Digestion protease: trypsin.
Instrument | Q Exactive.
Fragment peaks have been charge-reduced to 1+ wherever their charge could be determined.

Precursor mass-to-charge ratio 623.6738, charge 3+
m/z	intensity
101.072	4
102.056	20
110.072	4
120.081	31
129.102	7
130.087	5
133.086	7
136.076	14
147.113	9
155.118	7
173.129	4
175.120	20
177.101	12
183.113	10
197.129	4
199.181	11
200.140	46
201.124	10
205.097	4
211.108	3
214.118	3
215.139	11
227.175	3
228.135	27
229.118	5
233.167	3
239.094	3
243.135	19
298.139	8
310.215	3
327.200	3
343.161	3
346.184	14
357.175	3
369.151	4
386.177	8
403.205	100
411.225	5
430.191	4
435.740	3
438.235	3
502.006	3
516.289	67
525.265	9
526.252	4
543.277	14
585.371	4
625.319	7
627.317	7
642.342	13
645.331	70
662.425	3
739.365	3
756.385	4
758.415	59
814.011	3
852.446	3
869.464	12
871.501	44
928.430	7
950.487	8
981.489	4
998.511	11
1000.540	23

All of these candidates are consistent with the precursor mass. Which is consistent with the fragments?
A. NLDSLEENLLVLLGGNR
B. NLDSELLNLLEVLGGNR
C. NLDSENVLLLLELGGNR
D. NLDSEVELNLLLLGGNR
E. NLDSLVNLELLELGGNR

The peptide is NLDSLVNLELLELGGNR (E). b and y ions with a match: 8 for A, 7 for B, 11 for C, 7 for D and 16 for E.

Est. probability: 99%
Matched peaks: 102.056 [imm(E)] | 173.129 [int(SL-CO)] | 175.120 [y1] | 183.113 [int(SL-H2O)] | 199.181 [int(LL-CO)] | 200.140 [a2] | 201.124 [int(SL)] | 211.108 [b2-NH3] | 214.118 [int(VN)] | 215.139 [int(LE-CO)] | 227.175 [int(LL)] | 228.135 [b2] | 229.118 [int(LD)] | 243.135 [int(LE)] | 327.200 [int(LVN)] | 343.161 [b3] | 346.184 [y3] | 357.175 [int(NLE)] | 386.177 [y4-NH3] | 403.205 [y4] | 430.191 [b4] | 516.289 [y5] | 525.265 [b5-H2O] | 526.252 [b5-NH3] | 543.277 [b5] | 625.319 [b6-NH3] | 627.317 [y6-H2O] | 642.342 [b6] | 645.331 [y6] | 739.365 [b7-NH3] | 756.385 [b7] | 758.415 [y7] | 852.446 [b8-NH3] | 869.464 [b8] | 871.501 [y8] | 981.489 [b9-NH3] | 998.511 [b9] | 1000.540 [y9]